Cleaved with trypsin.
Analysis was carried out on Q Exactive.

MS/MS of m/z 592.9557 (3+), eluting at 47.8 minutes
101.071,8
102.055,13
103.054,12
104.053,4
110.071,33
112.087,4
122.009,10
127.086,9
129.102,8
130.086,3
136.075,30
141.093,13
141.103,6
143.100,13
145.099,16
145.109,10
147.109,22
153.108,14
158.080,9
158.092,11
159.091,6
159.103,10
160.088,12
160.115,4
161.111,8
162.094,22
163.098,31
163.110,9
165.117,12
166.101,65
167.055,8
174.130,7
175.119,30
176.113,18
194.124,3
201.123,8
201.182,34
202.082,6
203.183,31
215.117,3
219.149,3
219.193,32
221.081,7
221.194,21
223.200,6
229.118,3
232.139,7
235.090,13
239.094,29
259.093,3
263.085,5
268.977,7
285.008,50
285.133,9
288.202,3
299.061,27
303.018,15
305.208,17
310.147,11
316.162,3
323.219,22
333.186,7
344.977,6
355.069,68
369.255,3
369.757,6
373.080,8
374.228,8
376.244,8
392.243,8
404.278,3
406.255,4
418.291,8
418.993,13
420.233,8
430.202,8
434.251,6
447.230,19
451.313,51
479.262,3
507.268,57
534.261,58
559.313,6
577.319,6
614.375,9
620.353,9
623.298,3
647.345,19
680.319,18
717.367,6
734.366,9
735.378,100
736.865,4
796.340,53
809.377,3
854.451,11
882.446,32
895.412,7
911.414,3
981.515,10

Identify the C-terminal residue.
Arginine (R).

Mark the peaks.
175.119 y1
232.139 y2
333.186 y3
447.230 y4
534.261 y5
647.345 y6
796.340 y7
895.412 y8
392.243 b1
507.268 b2
620.353 b3
735.378 b4
882.446 b5
981.515 b6
158.092 y1-NH3
316.162 y3-NH3
430.202 y4-NH3
717.367 b4-H2O
854.451 a5
112.087 immonium R-NH3

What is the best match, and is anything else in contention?
[+304.2054]-SDIDFVC[+45.9877]LSNTGR - high, 99%

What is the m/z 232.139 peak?
m/z 232.139 is y2: the last 2 residues (GR), charge 1+.

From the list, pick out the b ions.
b1, b2, b3, b4, b5 and b6.

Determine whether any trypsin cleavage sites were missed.
No, none.

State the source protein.
Protein tincar (tinc, A0A0V1G587), residues 1178 to 1190; number of other genes with the same peptide: 8.